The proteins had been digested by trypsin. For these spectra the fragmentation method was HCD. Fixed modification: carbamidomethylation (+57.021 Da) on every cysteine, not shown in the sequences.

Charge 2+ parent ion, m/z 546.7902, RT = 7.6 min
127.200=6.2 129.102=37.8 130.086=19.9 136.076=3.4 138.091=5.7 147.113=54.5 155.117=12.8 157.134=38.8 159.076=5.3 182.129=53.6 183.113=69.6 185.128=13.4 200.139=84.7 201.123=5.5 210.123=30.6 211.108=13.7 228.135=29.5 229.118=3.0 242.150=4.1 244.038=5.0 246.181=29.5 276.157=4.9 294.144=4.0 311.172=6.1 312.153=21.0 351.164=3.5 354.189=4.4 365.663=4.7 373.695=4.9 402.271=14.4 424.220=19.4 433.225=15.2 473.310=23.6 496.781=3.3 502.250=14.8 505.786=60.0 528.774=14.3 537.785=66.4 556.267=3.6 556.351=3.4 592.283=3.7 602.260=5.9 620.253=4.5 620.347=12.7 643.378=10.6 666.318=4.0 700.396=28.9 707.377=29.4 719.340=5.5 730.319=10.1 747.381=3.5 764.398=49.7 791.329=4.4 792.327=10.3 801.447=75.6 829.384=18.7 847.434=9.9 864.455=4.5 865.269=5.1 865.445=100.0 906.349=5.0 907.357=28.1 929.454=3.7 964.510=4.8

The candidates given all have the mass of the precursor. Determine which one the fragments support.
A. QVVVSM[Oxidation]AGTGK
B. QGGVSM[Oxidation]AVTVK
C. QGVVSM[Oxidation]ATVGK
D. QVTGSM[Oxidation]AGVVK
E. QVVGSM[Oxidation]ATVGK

Option D, QVTGSM[Oxidation]AGVVK. Matches (b and y ions) = 5 for A, 3 for B, 2 for C, 12 for D and 5 for E.

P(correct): 99%
Fragment assignments: 147.113 y1; 246.181 y2; 402.271 y4; 473.310 y5; 620.347 y6; 707.377 y7; 354.189 y7 2+; 764.398 y8; 865.445 y9; 433.225 y9 2+; 964.510 y10; 228.135 b2; 129.102 y1-H2O; 130.086 y1-NH3; 643.378 y7-CH4SO; 700.396 y8-CH4SO; 747.381 y8-NH3; 373.695 y8-H2O 2+; 801.447 y9-CH4SO; 847.434 y9-H2O; 424.220 y9-H2O 2+; 210.123 b2-H2O; 211.108 b2-NH3; 311.172 b3-H2O; 312.153 b3-NH3; 602.260 b6-H2O; 730.319 b8-H2O; 829.384 b9-H2O; 200.139 a2; 537.785 precursor-H2O 2+; 159.076 internal-TG; 183.113 internal-VT-H2O; 201.123 internal-VT